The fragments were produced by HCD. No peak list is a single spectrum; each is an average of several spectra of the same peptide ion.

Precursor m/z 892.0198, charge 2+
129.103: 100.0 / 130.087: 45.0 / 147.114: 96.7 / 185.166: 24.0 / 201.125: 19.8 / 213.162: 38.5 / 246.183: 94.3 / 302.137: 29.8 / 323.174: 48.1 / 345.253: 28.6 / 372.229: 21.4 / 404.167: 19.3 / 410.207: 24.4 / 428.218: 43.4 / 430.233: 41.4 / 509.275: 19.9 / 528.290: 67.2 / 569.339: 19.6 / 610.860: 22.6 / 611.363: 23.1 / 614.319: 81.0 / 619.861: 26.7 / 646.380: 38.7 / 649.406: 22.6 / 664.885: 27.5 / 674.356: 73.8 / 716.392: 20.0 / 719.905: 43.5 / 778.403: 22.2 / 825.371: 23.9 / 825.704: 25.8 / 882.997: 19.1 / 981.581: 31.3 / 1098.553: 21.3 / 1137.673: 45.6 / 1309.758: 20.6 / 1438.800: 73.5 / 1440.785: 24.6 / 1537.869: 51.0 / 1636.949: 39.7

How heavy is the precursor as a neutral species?
Computed: 1782.025 Da. Method: (m/z − 1.00728) × 2.

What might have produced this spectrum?
  VLIEQRLEGVTAEVVK: 0.99

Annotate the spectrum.
129.103 y1-18, 130.087 y1-17, 147.114 y1, 185.166 a2, 201.125 VT internal, 213.162 b2, 246.183 y2, 302.137 TAE internal, 345.253 y3, 569.339 b10(2+), 610.860 b11-18(2+), 611.363 b11-18(2+)+i, 619.861 b11(2+), 646.380 y6, 664.885 y12(2+), 719.905 b13(2+), 981.581 b8, 1137.673 b10, 1309.758 b12, 1438.800 b13, 1440.785 y13-17, 1537.869 b14, 1636.949 b15

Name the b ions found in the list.
b2, b8, b10, b11, b12, b13, b14 and b15.

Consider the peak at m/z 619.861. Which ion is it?
The ion at m/z 619.861 is b11(2+), corresponding to the first 11 residues (VLIEQRLEGVT), charge 2+.

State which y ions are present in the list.
y1, y2, y3, y6 and y12.